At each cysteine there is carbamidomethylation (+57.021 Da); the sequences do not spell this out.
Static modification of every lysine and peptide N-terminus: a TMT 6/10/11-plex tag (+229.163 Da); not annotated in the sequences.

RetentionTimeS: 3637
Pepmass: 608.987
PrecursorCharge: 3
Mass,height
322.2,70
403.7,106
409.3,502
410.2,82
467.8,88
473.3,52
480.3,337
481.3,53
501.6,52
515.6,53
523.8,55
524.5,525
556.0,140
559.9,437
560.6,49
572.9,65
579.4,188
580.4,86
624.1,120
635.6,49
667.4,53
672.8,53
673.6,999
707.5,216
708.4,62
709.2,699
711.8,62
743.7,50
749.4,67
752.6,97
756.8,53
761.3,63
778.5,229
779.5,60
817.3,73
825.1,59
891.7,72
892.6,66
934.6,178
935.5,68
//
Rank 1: DGAEFGQLAQVASFR (secure)
Modified residues: only the fixed ones; Molecular formula: C78[13C]4H126N21[15N]O25; Calculated mass: 1823.9369 Da; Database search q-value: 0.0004; Neutral mass: 1823.939 Da; Residues whose order the peaks leave open: D1-A3, E4-F5, F14-R15
Annotation:
322.2 → y2
409.3 → y3
480.3 → y4
579.4 → y5
707.5 → y6
778.5 → y7
891.7 → y8
473.3 → b3
749.4 → b5
403.7 → b6^2
934.6 → b7
467.8 → b7^2
524.5 → b8^2
559.9 → b9^2
624.1 → b10^2
673.6 → b11^2
709.2 → b12^2
752.6 → b13^2
410.2 → y3 13C
481.3 → y4 13C
580.4 → y5 13C
708.4 → y6 13C
779.5 → y7 13C
935.5 → b7 13C

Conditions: The material is from Pelagomonas calceolata. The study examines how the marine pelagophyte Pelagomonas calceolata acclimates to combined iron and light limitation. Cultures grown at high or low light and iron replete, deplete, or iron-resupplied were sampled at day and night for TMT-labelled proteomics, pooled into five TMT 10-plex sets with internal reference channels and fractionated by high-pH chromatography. Recorded for this sample: strain: CCMP1756; material: cells; medium: Aquil synthetic seawater; mixed conditions: iron replete, deplete and resupply at high and low light, day and night, plus pooled reference; fraction: 9. Proteins were digested with trypsin. The instrument was LTQ Orbitrap Velos, and the fragmentation method was CID. MS2 resolution: low (0.5 m/z tolerance).